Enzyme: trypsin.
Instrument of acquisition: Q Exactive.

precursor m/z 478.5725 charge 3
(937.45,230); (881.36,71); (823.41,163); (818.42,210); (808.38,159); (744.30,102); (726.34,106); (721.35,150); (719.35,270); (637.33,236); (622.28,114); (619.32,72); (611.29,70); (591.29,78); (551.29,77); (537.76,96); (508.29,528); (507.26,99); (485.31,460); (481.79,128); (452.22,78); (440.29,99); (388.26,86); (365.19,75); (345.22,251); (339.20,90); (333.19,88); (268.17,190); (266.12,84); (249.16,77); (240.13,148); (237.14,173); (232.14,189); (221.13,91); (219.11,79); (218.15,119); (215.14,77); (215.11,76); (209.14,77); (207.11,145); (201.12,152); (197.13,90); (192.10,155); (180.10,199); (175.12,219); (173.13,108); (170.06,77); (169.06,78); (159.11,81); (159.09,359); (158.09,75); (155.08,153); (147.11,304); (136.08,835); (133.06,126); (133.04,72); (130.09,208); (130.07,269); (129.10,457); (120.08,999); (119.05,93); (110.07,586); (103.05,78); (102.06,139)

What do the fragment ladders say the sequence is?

Converting the precursor at m/z 478.5725 (3+) to neutral mass gives 1432.696 Da.

The y ladder begins at 19.018 (water plus a proton) and is read from the C-terminus:
y1 175.12: +156.10 = R
y2 232.14: +57.02 = G
y3 345.22: +113.08 = L/I
y4 508.29: +163.07 = Y
y5 637.33: +129.04 = E
y6 823.41: +186.08 = W
y7 937.45: +114.04 = N
Intact peptide (MH+) less the final y ion: 496.25 = residues not identified by this step

Sequence with mass gaps: (496.25 Da)NWEYLGR. Mass does not tell L from I, so L stands for either.

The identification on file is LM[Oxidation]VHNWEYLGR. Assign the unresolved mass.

- LM[Oxidation]VH: calculated 496.247, observed 496.25
Total: 1432.692 Da calculated, 1432.696 Da from the precursor.

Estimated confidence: 0.99
What each peak is:
  175.12 y1 +R
  232.14 y2 +G
  345.22 y3 +L
  508.29 y4 +Y
  637.33 y5 +E
  823.41 y6 +W
  937.45 y7 +N
  537.76 y8++ +H
  611.29 b5
  158.09 y1-NH3
  215.11 y2-NH3
  619.32 y5-H2O
  197.13 b2-CH4SO
  102.06 immonium E
  110.07 immonium H
  136.08 immonium Y
  159.09 immonium W